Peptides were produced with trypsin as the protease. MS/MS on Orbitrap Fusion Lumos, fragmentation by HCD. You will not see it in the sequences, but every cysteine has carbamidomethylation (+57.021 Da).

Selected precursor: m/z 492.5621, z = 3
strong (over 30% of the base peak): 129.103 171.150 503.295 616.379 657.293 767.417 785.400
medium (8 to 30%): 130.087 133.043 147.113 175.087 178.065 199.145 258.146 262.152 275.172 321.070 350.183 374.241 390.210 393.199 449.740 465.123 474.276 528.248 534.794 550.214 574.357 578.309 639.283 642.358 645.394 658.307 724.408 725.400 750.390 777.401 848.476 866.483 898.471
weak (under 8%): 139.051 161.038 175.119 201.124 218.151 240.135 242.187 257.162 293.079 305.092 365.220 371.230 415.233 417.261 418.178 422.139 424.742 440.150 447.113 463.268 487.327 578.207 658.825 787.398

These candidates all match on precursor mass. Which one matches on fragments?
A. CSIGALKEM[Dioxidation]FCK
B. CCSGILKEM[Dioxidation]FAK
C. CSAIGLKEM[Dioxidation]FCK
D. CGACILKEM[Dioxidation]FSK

Result: B, CCSGILKEM[Dioxidation]FAK.

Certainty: 0.90
Peaks accounted for: {"y1": 147.113, "y2": 218.151, "y3": 365.220, "y4": 528.248, "y5": 657.293, "y6++": 393.199, "y7": 898.471, "y7++": 449.740, "y9++": 534.794, "y10++": 578.309, "b2": 321.070, "b4": 465.123, "b5": 578.207, "y1-H2O": 129.103, "y1-NH3": 130.087, "y2-NH3": 201.124, "y5-H2O": 639.283, "b4-H2O": 447.113, "a1": 133.043, "a5": 550.214, "internal-SGI-H2O": 240.135, "internal-SGI": 258.146, "internal-CSG": 305.092, "internal-LKE": 371.230, "internal-CSGI": 418.178, "internal-EM[Dioxidation]F-H2O": 422.139, "internal-EM[Dioxidation]F": 440.150}